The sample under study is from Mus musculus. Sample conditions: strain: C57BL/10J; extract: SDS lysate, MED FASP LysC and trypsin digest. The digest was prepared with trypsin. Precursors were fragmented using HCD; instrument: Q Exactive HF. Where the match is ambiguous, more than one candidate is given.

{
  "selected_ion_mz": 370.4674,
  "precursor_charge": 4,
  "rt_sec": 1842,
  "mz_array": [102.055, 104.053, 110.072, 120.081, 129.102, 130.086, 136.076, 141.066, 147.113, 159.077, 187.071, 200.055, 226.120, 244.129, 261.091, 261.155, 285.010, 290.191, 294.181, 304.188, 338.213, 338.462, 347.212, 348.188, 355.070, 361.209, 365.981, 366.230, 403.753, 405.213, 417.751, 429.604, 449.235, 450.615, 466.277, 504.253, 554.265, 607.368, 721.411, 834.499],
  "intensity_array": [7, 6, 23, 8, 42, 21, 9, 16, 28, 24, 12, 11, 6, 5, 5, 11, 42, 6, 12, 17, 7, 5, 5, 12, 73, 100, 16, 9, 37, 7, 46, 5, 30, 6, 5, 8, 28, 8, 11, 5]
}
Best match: LRTVHNIPVTSNK (confidence 99%)
Chemical formula: C64H111N21O19; Calculated monoisotopic mass: 1477.8365 Da; Bond coverage: 8 of 12; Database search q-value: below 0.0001; Source protein: Active breakpoint cluster region-related protein (Abr, Q5SSL4); Location: 482-494; Species: Mus musculus; Measured neutral mass: 1477.840 Da; Stretches of unproven order: L1-H5
Assigned peaks:
147.113: y1
261.155: y2
348.188: y3
449.235: y4
607.368: b5
304.188: b5^2+
721.411: b6
361.209: b6^2+
834.499: b7
417.751: b7^2+
466.277: b8^2+
129.102: y1-18
130.086: y1-17
244.129: y2-17
110.072: immonium H